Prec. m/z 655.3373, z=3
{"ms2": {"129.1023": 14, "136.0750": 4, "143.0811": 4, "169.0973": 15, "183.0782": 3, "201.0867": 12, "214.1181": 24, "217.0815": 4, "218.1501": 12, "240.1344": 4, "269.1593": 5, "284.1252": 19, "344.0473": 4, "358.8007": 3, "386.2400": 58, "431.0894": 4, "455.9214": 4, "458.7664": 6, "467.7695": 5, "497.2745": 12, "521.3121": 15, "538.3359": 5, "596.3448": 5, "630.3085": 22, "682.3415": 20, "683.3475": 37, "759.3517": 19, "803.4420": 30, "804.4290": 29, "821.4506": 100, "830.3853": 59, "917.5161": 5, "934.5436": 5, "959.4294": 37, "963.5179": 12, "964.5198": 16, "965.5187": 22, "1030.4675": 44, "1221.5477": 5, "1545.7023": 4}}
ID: QAKPLPADIAEAEDEPAAK
Conf.: firm
Lower-ranked matches: none in contention
Molecular formula: C85H138N22O31
Calculated monoisotopic mass: 1962.9898 Da
Explained intensity: 76%
Observed mass: 1962.990 Da
Residues the ladder does not order: Q1-L5, P6-D8, D14-E15, P16-A17, A18-K19
Interpreted peaks: 129.1023 y1-H2O | 143.0811 internal AA | 169.0973 internal PA | 183.0782 b2-NH3 | 201.0867 internal AE | 218.1501 y2 | 240.1344 internal PAA | 284.1252 internal PAD | 386.2400 y4 | 458.7664 b9-H2O++ | 467.7695 b9++ | 497.2745 y5-H2O | 521.3121 b5-NH3 | 538.3359 b5 | 630.3085 y6 | 759.3517 y7 | 803.4420 b8-H2O | 804.4290 b8-NH3 | 821.4506 b8 | 830.3853 y8 | 917.5161 b9-NH3 | 934.5436 b9 | 959.4294 y9 | 1030.4675 y10

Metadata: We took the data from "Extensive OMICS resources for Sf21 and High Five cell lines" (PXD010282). The study covers Spodoptera frugiperda and Trichoplusia ni. Recorded for this sample: strain: High Five; material: cells; extract: tryptic peptides, high pH reversed-phase prefractionated; method: MaxQuant Andromeda peak list, HCD FTMS. Protein digestion was performed with trypsin. These are deconvoluted peaks, so an ion of higher charge, the precursor included, can appear at its 1+ m/z.